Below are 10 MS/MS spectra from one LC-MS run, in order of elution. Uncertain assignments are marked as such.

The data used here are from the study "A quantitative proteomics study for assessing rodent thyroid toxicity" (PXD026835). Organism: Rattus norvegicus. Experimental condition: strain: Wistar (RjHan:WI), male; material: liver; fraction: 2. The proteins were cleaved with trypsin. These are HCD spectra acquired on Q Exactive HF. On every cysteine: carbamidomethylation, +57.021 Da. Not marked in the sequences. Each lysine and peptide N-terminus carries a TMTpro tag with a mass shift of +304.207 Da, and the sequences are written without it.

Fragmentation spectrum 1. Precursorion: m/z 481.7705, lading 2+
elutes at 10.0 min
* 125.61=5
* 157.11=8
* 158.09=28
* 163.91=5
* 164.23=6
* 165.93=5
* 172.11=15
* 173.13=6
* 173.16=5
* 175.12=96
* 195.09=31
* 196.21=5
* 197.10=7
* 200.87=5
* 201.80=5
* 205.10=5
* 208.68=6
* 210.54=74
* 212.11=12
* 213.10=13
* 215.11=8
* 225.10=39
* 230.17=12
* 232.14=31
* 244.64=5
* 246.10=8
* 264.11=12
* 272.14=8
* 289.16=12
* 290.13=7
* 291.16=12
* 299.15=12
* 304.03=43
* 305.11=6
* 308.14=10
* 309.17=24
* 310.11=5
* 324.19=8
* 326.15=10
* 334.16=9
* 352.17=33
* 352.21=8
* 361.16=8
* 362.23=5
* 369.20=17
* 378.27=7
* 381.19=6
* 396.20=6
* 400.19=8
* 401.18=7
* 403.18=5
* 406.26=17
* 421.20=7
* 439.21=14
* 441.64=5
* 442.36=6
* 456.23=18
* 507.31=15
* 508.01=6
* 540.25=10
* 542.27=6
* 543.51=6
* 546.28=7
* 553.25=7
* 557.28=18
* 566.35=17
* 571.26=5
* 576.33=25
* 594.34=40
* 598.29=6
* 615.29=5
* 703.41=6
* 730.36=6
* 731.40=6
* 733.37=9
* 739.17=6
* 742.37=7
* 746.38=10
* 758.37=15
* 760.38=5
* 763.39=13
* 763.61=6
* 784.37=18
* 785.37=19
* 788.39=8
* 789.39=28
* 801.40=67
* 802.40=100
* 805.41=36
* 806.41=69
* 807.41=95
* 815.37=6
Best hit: none found
Observed mass: 961.526 Da

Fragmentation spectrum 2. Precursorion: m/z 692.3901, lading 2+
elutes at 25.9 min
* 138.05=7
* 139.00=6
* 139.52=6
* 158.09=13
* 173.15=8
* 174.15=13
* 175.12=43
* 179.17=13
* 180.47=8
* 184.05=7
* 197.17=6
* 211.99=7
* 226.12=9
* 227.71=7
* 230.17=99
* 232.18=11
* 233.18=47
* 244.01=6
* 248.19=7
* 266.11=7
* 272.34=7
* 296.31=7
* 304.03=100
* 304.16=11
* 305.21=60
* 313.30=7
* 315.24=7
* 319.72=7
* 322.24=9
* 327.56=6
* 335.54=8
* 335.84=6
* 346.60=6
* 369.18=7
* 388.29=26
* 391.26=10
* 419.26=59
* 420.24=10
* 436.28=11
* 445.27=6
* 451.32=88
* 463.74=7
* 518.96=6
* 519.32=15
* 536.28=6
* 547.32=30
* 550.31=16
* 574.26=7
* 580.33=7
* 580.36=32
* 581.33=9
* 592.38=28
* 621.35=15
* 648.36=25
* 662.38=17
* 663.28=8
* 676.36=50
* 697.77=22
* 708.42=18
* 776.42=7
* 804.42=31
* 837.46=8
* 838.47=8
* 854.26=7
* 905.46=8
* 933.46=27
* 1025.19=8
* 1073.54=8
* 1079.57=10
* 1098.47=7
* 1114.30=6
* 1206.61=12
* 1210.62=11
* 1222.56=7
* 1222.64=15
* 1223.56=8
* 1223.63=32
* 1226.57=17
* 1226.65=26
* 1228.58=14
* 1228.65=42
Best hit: NAADGAEK (less likely)
Observed mass: 1382.766 Da
Annotation: 305.21 = intact tag; 391.26 = a1; 419.26 = b1; 451.32 = y1; 580.36 = y2; 648.36 = a4; 676.36 = b4; 708.42 = y4; 776.42 = a6; 804.42 = b6; 905.46 = a7; 933.46 = b7

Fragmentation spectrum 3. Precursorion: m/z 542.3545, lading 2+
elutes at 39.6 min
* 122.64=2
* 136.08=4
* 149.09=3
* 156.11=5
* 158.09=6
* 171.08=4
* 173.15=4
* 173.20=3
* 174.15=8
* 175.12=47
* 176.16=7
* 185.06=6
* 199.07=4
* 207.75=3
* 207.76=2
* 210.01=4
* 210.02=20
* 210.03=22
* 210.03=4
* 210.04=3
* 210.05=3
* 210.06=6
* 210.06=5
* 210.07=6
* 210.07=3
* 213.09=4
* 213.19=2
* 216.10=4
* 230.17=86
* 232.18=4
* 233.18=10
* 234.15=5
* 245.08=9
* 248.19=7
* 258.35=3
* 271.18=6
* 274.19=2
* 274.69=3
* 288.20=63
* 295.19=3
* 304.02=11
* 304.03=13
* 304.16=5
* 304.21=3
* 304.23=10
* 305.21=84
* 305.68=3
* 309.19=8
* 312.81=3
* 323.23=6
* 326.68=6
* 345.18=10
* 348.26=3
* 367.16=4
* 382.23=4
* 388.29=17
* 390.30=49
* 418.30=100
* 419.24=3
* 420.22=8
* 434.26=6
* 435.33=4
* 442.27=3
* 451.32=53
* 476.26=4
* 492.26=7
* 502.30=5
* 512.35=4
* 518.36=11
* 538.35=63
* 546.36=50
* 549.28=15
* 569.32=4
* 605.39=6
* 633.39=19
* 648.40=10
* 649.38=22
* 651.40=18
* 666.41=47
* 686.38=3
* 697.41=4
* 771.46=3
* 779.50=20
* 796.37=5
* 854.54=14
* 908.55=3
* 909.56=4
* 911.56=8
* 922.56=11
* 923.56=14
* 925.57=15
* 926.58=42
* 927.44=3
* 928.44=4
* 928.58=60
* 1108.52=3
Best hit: unassigned
Observed mass: 1082.694 Da

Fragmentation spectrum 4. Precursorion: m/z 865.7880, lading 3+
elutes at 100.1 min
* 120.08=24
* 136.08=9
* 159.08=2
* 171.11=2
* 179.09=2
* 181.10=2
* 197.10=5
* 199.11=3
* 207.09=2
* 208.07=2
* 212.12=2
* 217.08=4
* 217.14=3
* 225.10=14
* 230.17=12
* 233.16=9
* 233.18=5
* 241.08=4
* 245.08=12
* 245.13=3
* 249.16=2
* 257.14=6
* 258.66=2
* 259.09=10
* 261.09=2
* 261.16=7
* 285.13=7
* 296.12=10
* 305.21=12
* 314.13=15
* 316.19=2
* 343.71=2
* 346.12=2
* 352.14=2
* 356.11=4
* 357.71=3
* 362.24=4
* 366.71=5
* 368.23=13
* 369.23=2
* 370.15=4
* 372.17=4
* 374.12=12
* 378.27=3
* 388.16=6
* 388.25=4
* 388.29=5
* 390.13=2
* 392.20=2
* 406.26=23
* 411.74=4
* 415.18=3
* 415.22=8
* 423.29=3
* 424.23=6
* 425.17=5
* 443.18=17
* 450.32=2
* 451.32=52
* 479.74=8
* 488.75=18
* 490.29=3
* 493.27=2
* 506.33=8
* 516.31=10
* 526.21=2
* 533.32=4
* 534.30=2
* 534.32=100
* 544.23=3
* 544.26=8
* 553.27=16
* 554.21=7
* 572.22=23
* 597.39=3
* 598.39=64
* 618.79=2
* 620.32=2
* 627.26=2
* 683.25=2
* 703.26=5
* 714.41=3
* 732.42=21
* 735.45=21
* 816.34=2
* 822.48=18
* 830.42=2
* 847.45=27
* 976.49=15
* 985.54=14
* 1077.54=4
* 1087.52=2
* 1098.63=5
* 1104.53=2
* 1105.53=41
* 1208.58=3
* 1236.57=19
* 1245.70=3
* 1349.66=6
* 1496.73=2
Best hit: unknown
Observed mass: 2594.342 Da

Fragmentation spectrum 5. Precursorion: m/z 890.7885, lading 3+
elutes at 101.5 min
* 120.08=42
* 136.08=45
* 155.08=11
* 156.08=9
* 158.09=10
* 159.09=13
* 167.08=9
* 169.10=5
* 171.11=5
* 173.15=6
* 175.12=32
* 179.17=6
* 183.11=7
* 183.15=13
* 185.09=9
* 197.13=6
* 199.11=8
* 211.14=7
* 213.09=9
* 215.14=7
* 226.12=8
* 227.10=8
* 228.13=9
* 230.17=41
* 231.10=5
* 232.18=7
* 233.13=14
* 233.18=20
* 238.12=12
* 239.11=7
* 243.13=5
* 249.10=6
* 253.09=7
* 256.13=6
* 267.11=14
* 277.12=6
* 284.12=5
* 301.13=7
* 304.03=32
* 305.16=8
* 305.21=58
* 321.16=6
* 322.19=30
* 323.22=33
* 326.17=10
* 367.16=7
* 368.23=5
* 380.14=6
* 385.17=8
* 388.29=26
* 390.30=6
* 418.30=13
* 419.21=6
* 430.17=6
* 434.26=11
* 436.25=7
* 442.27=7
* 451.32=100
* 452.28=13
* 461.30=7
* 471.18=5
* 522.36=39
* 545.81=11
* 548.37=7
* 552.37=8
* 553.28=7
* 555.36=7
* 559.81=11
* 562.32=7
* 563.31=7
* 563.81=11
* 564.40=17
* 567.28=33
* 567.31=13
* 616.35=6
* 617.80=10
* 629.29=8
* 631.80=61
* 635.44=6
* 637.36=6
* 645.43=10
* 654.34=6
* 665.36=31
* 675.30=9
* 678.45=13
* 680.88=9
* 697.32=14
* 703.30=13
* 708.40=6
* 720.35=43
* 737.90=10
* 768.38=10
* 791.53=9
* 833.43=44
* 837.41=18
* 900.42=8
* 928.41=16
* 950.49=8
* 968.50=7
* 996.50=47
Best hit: no confident match
Observed mass: 2669.344 Da

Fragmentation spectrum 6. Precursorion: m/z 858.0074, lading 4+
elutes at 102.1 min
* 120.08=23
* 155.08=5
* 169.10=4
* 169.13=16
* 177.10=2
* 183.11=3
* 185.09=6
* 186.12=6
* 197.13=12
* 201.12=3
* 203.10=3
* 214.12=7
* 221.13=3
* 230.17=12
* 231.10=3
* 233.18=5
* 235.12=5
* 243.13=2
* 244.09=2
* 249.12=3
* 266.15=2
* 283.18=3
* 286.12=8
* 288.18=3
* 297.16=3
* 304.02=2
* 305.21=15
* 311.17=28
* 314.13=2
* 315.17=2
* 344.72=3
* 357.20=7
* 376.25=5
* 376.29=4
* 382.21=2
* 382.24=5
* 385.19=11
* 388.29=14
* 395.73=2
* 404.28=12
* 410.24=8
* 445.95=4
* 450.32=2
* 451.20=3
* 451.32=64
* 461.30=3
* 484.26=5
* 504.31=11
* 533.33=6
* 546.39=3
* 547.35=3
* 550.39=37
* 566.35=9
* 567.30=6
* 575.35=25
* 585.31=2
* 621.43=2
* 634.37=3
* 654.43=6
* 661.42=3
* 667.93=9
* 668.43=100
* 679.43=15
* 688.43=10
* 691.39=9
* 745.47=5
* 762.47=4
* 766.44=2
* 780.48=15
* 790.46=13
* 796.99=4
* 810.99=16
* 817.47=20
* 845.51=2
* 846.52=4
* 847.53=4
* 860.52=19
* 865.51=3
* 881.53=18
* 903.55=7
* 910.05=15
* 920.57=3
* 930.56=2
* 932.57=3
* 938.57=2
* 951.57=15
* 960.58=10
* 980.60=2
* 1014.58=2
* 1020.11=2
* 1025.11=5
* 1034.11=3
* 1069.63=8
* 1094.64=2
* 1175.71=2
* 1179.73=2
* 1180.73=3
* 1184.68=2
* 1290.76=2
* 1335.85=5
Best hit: VETGVLKPGMVVTFAPVNVTTEVK selected as M+1 (highly likely)
Molecular formula: C138[13C]21H266N30[15N]6O43S | Monoisotopic mass: 3426.9982 Da | Observed mass: 3428.000 Da (M+1 peak)
Annotation: 120.08 = immonium F; 155.08 = internal-PG; 169.10 = internal-AP; 169.13 = internal-PV-CO; 183.11 = internal-VT-H2O; 185.09 = internal-TT-H2O; 186.12 = internal-VN-CO; 197.13 = internal-PV; 201.12 = internal-VT; 203.10 = internal-TT; 214.12 = internal-VN; 221.13 = internal-TF-CO; 231.10 = internal-ET; 249.12 = internal-TF; 286.12 = internal-PGM; 297.16 = internal-NVT-H2O; 305.21 = intact tag; 311.17 = internal-PVN; 315.17 = internal-NVT; 376.29 = a1; 382.21 = internal-APVN; 385.19 = internal-PGMV; 404.28 = b1; 410.24 = internal-PVNV; 451.32 = y1; 484.26 = internal-PGMVV; 533.33 = b2; 546.39 = internal-LK; 550.39 = y2; 585.31 = internal-PGMVVT; 634.37 = b3; 661.42 = y3-H2O; 668.43 = b7²⁺; 679.43 = y3; 691.39 = b4; 745.47 = b9²⁺; 762.47 = y4-H2O; 780.48 = y4; 790.46 = b5; 810.99 = b10²⁺; 860.52 = b11²⁺; 881.53 = y5; 903.55 = b6; 910.05 = b12²⁺; 951.57 = b13-H2O²⁺; 960.58 = b13²⁺; 980.60 = y6; 1025.11 = b14-H2O²⁺; 1034.11 = b14²⁺; 1069.63 = b15²⁺; 1094.64 = y7; 1290.76 = y9; 1335.85 = b7

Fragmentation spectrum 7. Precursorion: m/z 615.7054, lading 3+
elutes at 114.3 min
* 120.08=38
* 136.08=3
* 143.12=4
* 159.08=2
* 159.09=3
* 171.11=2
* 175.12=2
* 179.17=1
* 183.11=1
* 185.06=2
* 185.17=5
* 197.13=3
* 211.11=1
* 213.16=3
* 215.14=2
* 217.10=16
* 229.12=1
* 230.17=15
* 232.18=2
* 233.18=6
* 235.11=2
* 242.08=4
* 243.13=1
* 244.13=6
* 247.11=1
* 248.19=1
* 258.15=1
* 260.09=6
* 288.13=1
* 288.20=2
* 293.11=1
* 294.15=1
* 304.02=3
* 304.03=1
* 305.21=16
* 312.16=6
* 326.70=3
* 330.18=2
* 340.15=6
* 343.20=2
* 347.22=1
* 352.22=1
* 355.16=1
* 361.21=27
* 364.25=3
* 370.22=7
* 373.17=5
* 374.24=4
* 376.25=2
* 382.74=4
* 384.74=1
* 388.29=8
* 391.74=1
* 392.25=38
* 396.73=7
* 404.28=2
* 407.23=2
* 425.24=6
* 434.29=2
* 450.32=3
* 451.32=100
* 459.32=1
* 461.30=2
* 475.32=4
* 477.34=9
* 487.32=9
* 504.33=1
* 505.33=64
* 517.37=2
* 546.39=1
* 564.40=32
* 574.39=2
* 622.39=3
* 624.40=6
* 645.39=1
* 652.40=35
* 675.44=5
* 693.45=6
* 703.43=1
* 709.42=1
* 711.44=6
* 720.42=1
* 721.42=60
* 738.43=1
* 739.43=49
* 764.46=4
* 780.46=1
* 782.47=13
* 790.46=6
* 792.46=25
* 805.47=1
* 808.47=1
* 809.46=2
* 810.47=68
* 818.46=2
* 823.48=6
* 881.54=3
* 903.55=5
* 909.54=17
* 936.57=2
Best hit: SLFSSRVAEIK (more likely than not)
Observed mass: 1844.094 Da
Annotation: 120.08 = immonium F; 143.12 = internal-VA-CO; 171.11 = internal-VA; 215.14 = internal-EI-CO; 217.10 = internal-FS-H2O; 235.11 = internal-FS; 243.13 = internal-EI; 305.21 = intact tag; 364.25 = a1; 374.24 = y4-NH3²⁺; 392.25 = b1; 434.29 = y1-NH3; 451.32 = y1; 477.34 = a2; 487.32 = b2-H2O; 505.33 = b2; 546.39 = y2-H2O; 564.40 = y2; 624.40 = a3; 652.40 = b3; 675.44 = y3-H2O; 693.45 = y3; 711.44 = a4; 721.42 = b4-H2O; 739.43 = b4

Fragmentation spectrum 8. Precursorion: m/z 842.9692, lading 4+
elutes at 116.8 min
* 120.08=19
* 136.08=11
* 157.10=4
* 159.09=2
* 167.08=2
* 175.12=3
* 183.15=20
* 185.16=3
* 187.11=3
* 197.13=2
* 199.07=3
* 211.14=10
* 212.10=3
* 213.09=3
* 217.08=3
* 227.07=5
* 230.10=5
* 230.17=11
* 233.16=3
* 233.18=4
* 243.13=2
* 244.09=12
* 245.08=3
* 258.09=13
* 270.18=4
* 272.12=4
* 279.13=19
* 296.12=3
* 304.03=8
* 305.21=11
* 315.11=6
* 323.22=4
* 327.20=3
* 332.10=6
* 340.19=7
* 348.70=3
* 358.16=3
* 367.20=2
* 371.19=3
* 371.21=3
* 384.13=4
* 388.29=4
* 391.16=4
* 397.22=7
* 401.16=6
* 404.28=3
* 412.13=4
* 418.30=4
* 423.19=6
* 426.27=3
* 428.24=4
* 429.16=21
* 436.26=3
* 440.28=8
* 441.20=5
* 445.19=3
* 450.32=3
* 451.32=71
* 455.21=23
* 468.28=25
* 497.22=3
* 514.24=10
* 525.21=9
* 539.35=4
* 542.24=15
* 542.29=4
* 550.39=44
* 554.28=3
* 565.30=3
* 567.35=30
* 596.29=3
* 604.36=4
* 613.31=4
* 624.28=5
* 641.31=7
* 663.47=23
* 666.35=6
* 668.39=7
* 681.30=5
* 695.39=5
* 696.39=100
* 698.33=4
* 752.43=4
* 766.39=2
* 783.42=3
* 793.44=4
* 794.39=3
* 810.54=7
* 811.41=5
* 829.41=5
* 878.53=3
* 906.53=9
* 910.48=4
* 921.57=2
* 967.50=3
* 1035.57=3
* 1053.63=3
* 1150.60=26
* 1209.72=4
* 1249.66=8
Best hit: no confident match
Observed mass: 3367.848 Da

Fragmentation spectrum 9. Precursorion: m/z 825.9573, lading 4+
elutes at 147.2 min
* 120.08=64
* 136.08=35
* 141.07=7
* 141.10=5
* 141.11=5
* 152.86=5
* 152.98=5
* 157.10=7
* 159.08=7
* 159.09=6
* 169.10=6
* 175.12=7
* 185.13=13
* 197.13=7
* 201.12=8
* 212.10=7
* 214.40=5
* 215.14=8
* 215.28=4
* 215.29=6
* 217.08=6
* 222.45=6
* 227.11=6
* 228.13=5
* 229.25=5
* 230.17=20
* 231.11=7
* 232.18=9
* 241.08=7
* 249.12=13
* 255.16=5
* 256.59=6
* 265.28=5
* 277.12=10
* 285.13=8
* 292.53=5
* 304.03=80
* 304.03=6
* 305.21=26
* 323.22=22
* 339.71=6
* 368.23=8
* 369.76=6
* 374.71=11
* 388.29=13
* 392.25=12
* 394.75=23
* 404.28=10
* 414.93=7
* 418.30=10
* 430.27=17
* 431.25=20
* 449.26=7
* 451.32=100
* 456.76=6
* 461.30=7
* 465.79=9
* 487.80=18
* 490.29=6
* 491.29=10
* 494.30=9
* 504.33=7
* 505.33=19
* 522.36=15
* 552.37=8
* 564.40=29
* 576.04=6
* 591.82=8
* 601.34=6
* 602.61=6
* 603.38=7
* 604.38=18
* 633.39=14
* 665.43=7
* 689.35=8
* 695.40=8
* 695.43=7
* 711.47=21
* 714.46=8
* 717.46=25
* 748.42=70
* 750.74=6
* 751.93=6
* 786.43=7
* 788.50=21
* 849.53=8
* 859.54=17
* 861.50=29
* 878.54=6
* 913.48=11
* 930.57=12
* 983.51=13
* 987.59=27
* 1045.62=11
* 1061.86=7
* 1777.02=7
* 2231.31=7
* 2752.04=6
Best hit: unknown
Observed mass: 3299.800 Da

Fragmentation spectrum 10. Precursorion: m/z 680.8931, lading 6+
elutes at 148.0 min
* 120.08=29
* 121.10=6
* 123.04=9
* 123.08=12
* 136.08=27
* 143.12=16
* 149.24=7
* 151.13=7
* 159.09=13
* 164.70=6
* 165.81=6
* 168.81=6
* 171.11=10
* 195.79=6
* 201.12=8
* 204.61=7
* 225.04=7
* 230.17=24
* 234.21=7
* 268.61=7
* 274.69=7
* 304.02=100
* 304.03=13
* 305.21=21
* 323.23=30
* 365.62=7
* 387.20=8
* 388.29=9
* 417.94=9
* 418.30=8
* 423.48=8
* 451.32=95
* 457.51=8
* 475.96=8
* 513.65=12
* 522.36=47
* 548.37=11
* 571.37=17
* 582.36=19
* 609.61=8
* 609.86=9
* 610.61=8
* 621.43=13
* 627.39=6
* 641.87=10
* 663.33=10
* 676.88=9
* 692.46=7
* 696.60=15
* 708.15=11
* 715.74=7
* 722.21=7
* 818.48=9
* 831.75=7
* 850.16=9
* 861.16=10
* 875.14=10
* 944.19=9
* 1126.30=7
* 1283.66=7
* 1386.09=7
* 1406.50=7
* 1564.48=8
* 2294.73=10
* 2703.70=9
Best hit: unassigned
Observed mass: 4079.315 Da